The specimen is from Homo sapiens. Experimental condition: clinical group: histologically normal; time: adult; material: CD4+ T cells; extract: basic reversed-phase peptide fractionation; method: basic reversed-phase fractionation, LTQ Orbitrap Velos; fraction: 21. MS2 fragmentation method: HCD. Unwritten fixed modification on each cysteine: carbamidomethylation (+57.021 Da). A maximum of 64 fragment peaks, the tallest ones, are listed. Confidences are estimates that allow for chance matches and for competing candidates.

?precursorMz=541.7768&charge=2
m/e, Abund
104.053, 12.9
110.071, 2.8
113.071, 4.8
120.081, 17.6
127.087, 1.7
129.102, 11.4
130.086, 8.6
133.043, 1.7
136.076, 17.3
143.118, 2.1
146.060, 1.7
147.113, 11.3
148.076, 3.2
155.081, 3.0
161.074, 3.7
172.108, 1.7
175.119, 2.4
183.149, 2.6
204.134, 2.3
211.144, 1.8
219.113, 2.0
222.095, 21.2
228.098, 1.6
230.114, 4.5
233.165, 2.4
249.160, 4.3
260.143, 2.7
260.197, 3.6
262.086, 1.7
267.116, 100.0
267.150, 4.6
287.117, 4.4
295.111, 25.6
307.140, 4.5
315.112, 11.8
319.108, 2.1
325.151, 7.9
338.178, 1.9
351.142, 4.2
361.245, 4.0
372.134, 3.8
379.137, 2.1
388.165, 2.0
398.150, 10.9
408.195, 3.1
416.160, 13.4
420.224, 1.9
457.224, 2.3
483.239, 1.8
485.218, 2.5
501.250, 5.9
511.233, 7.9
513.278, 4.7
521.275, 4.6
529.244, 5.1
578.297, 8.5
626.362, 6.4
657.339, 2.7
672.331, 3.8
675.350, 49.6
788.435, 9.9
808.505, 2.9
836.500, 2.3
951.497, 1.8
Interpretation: MYLPGCTIK - fairly high, 90%
PTMs: only the fixed ones
Molecular formula: C48H79N11O13S2
Theoretical neutral mass: 1081.5300 Da
Precursor mass error: +8.3 ppm
Share of listed intensity explained: 66%
Bonds covered: 8 of 8
Source protein: Rho GTPase-activating protein 25 (ARHGAP25, P42331)
Protein positions: 90-98
Observed mass: 1081.539 Da
Order not shown by the fragments: none
Peak labels:
a2: 267.116
y6: 675.350
b2: 295.111
immonium Y: 136.076
internal-PGCT: 416.160
immonium M: 104.053
internal-PGC: 315.112
y1-H2O: 129.102
y1: 147.113
y7: 788.435
y1-NH3: 130.086
y5: 578.297
internal-PGCTI: 529.244
y4: 521.275
y3: 361.245
y2: 260.197
b3: 408.195
internal-PG: 155.081
y6-H2O: 657.339
internal-LP-CO: 183.149
internal-GCT: 319.108
y6^2: 338.178
internal-LP: 211.144
y8: 951.497
immonium C(cam): 133.043
internal-PG-CO: 127.087
internal-CT: 262.086